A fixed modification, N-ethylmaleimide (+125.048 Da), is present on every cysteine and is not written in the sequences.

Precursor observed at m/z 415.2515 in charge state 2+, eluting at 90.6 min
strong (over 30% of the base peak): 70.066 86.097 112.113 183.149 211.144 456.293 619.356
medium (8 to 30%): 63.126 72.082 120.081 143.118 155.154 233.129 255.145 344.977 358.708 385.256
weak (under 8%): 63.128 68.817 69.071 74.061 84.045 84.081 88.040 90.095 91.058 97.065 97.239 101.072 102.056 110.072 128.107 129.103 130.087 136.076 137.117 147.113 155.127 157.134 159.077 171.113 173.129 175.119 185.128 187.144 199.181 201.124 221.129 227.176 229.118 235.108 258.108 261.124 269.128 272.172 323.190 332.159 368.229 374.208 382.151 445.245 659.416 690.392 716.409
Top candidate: (+26.02)-IAYALPR 0.75
Measured neutral mass: 828.488 Da
Peak assignments: 70.07 [P immonium] | 86.10 [L/I immonium] | 112.11 [a1] | 136.08 [Y immonium] | 157.13 [int. AL-CO] | 175.12 [y1] | 183.15 [a2] | 185.13 [int. AL] | 211.14 [b2] | 235.11 [int. AY] | 255.15 [y2-NH3] | 272.17 [y2] | 368.23 [y3-NH3] | 374.21 [b3] | 385.26 [y3] | 445.25 [b4] | 456.29 [y4] | 619.36 [y5] | 690.39 [y6]

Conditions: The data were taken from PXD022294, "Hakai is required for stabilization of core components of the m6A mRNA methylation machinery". Organism of origin: Drosophila melanogaster. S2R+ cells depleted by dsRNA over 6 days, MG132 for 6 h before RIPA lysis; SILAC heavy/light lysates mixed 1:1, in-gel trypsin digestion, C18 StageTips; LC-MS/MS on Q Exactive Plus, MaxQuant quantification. Experimental condition: strain: S2R+; material: cells; silac mix: Hakai knockdown (heavy) vs lacZ control knockdown (light), forward. Protease: trypsin. Spectra from Q Exactive Plus, fragmentation method HCD.